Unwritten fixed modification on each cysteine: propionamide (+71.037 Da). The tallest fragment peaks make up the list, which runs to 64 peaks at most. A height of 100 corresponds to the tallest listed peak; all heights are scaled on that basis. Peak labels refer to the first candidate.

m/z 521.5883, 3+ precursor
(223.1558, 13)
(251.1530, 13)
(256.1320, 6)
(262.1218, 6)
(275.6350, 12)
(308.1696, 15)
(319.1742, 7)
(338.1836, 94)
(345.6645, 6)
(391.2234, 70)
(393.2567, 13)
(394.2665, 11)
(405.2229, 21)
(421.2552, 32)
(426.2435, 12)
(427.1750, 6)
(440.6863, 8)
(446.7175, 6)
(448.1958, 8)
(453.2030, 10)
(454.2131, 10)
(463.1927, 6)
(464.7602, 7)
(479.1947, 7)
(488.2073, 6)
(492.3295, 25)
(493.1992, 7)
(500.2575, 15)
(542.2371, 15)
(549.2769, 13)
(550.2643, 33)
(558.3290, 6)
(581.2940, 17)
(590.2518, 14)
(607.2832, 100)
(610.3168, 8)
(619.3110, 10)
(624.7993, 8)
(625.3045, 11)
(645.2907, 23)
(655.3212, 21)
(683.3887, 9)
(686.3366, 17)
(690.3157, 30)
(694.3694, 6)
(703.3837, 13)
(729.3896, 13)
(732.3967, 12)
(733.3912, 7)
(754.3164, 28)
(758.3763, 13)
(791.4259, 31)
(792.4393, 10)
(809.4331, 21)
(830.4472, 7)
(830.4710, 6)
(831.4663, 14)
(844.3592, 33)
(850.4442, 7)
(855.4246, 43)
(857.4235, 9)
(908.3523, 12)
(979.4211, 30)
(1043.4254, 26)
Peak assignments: y2+ +YR (338.18), y3+ +D (453.20), y4+ +P (550.26), y4++ (275.64), y5+ +G (607.28), y6+ +M[+15.9949] (754.32), y8++ +S[-18.0106]G (440.69), y9+ +Y (1043.43), b2+ +HI (251.15), b3+ +G (308.17), b4+ +L (421.26), b6+ +VY (683.39), b8+ +S[-18.0106]G (809.43), b8++ (405.22), y5-NH3+ (590.25), b8-H2O+ (791.43), a2+ (223.16), p-CH4SO+++ (500.26)
Best candidate: HIGLVYS[-18.0106]GM[+15.9949]GPDYR
Confidence in the match: strong, 90%
Next best: none
Mods: dehydration on S7 and oxidation on M9
Elemental formula: C70H103N19O20S
Calculated monoisotopic mass: 1561.7347 Da
Error: +5.3 ppm
Share of listed intensity explained: 44%

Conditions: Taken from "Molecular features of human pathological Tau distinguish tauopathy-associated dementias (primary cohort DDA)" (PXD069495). The biological source of the sample is Homo sapiens. Conditions of this sample: material: cerebral cortex; clinical group: chronic traumatic encephalopathy; extract: sarkosyl-insoluble fraction. Protease used: trypsin. The instrument used was timsTOF Pro.